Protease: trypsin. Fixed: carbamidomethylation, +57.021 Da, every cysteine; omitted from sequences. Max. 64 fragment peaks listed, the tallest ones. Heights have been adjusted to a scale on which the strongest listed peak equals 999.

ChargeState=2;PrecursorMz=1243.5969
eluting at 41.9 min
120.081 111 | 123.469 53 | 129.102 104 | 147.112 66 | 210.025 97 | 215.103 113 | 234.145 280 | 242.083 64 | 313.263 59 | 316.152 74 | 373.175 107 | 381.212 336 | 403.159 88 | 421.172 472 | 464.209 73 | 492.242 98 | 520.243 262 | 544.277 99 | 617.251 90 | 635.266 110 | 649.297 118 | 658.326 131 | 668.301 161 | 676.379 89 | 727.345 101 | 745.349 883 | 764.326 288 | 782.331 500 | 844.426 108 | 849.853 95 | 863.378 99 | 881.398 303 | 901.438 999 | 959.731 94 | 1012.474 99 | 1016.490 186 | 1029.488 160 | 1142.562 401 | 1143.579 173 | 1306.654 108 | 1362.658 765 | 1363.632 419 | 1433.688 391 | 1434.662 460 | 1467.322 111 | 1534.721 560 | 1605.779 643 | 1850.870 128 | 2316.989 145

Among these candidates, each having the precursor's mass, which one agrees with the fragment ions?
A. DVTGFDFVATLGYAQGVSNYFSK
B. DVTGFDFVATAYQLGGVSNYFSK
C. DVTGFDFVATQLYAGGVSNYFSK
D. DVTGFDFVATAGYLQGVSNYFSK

Selected: D, DVTGFDFVATAGYLQGVSNYFSK.

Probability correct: 99%
Peaks accounted for:
- y1, 147.112
- y2, 234.145
- y3, 381.212
- y4, 544.277
- y5, 658.326
- y6, 745.349
- y7, 844.426
- y8, 901.438
- y9, 1029.488
- y10, 1142.562
- y12, 1362.658
- y13, 1433.688
- y15, 1605.779
- b2, 215.103
- b3, 316.152
- b4, 373.175
- b5, 520.243
- b6, 635.266
- b7, 782.331
- b8, 881.398
- y1-18, 129.102
- y6-18, 727.345
- y9-17, 1012.474
- b6-18, 617.251
- b7-18, 764.326
- b8-18, 863.378
- a5, 492.242
- int(TGFD), 421.172
- imm. F, 120.081